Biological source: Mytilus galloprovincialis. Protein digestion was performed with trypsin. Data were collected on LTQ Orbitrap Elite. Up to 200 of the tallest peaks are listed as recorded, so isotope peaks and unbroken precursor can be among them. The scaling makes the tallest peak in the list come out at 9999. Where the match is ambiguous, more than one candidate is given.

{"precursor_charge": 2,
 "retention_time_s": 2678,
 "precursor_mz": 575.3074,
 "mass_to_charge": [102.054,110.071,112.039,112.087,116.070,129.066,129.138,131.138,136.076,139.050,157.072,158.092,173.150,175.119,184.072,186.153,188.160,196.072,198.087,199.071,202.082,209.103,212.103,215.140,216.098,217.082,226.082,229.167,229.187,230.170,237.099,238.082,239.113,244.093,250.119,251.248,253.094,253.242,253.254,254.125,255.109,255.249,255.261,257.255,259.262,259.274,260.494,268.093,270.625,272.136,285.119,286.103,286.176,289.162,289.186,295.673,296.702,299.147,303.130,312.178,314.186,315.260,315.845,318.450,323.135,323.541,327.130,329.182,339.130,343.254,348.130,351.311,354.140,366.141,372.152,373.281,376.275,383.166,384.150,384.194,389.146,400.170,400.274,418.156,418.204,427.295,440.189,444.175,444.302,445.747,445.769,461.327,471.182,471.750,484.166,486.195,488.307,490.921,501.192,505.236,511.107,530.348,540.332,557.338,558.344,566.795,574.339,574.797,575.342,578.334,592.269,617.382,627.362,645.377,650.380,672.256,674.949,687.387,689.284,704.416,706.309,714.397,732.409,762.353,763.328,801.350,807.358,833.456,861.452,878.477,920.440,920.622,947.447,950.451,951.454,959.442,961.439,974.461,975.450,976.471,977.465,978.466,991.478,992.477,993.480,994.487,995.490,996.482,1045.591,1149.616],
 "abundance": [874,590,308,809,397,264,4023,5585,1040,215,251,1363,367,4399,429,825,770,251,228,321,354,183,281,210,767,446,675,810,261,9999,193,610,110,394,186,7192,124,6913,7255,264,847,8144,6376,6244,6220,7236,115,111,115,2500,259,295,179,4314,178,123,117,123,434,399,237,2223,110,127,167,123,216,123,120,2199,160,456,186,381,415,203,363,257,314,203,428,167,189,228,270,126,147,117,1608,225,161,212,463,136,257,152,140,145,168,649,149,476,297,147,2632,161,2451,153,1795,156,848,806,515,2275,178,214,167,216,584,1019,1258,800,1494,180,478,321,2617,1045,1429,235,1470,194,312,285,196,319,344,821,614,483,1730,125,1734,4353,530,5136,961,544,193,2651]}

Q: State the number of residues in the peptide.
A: The peptide has 8 residues.

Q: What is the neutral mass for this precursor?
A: It comes to 1148.600 Da, via (m/z − 1.00728) × 2.

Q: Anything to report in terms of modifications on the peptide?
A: Yes, modified as follows: a TMT 6/10/11-plex tag on the N-terminus.

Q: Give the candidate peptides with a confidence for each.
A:
* (+229.16)-LTNSSENR, 0.99

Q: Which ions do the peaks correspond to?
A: 102.054 E immonium; 112.087 R-NH3 immonium; 129.138 tag reporter; 131.138 tag reporter; 158.092 y1-NH3; 175.119 y1; 230.170 cleaved tag; 272.136 y2-NH3; 285.119 int. TNS-H2O; 289.162 y2; 303.130 int. TNS; 315.260 a1; 343.254 b1; 418.156 int. NSSE; 418.204 y3; 444.302 b2; 505.236 y4; 530.348 a3; 540.332 b3-H2O; 558.344 b3; 566.795 p-NH3^2; 592.269 y5; 617.382 a4; 627.362 b4-H2O; 645.377 b4; 689.284 y6-NH3; 704.416 a5; 706.309 y6; 714.397 b5-H2O; 732.409 b5; 807.358 y7; 833.456 a6; 861.452 b6

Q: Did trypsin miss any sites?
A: No, none.

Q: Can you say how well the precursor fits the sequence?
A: Compared with the calculated m/z (575.3067), the error amounts to +1.2 ppm.

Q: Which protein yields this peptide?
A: Solute carrier family 44 (Choline transporter-like protein), member 1 (MGAL_10B025037, A0A8B6HK85), residues 20 to 27.

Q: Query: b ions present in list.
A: b1, b2, b3, b4, b5 and b6.